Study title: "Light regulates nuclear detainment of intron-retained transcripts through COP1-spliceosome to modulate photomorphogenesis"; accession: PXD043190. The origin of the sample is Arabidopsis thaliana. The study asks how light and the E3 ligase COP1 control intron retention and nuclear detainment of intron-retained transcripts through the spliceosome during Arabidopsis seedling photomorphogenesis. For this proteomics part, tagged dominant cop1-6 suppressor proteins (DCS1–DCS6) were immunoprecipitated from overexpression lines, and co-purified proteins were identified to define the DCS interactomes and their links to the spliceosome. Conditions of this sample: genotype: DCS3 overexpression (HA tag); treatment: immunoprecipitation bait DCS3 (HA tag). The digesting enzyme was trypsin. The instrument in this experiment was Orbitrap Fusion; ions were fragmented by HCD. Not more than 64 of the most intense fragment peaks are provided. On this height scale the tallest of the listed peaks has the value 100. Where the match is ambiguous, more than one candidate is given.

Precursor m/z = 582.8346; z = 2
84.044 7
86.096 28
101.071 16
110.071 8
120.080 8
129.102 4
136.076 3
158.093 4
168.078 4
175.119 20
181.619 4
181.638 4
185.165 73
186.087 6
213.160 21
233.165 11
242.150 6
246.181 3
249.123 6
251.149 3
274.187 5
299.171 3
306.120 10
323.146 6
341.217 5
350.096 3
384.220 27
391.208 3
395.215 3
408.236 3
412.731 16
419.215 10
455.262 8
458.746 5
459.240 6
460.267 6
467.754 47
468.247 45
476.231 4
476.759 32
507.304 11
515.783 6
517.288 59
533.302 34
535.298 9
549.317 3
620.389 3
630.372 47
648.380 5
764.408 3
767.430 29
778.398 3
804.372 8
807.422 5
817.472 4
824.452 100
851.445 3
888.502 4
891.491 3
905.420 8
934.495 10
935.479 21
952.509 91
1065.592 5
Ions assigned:
175.119  y1 +R
274.187  y2 +V
460.267  y3 +W
517.288  y4 +G
630.372  y5 +L
767.430  y6 +H
384.220  y6(2+)
824.452  y7 +G
412.731  y7(2+)
952.509  y8 +Q
476.759  y8(2+)
1065.592  y9 +I
533.302  y9(2+)
213.160  b2 +VI
341.217  b3 +Q
535.298  b5 +GH
648.380  b6 +L
891.491  b8 +GW
158.093  y1-NH3
807.422  y7-NH3
935.479  y8-NH3
468.247  y8-NH3(2+)
185.165  a2
507.304  a5
620.389  a6
186.087  internal QG
242.150  internal IQ
251.149  internal HL
299.171  internal IQG
323.146  internal QGH
84.044  immonium Q-NH3
86.096  immonium L/I
101.071  immonium Q
110.071  immonium H
Peptide: VIQGHLGWVR (moderate, 80%) / VLQGHLGWVR (very low, 15%)
The I/L forms fit the peaks equally well.